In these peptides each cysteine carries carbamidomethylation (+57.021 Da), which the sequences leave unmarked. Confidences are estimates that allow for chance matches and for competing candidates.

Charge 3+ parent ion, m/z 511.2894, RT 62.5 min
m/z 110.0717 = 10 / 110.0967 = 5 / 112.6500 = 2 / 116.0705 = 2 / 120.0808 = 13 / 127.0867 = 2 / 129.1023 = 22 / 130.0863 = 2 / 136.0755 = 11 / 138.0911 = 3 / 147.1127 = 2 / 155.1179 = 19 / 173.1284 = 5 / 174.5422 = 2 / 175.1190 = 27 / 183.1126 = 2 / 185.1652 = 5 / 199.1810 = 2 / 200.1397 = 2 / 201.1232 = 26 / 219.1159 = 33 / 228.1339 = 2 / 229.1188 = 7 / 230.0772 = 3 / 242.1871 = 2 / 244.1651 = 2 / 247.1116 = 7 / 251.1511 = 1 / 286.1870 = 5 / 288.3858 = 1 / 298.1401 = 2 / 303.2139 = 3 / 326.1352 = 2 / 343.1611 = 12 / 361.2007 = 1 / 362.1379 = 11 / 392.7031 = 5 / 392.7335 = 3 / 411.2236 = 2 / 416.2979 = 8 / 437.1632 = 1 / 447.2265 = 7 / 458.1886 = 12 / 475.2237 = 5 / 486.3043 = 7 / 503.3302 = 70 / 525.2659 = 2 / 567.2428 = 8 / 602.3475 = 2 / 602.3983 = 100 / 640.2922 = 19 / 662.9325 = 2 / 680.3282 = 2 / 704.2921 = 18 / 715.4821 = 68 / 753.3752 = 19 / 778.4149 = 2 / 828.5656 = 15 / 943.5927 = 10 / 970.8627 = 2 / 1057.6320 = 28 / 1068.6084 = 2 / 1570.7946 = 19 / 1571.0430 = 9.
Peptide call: M[Oxidation]VDINDLLVSLKR
Estimated probability: 0.99
Alternatives: n/a
Modifications: oxidation on M1
Formula: C66H118N18O21S
Intensity explained: 77%
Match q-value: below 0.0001
Precursor neutral mass: 1530.846 Da
Residues the ladder does not order: M1-V2
Peak annotations: internal SL-CO at 173.13, y1 at 175.12, b2-CH4SO at 183.11, y3-NH3++ at 200.14, internal SL at 201.12, a2 at 219.12, internal IN at 228.13, internal DI at 229.12, internal ND at 230.08, internal LK at 242.19, b2 at 247.11, y2-NH3 at 286.19, b3-CH4SO at 298.14, y2 at 303.21, internal DIN at 343.16, b3 at 362.14, b4-CH4SO at 411.22, y3 at 416.30, a4 at 447.23, internal DIND at 458.19, b4 at 475.22, y4-NH3 at 486.30, y4 at 503.33, b5-CH4SO at 525.27, y5 at 602.40, b6-CH4SO at 640.29, b6 at 704.29, y6 at 715.48, b7-CH4SO at 753.38, y7 at 828.57, y8 at 943.59, y9 at 1057.63

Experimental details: organism=Schistosoma mansoni. Recorded for this sample: material: esophageal fragment; time: adult, 45 days after mouse infection. Peptides were generated by digestion with trypsin.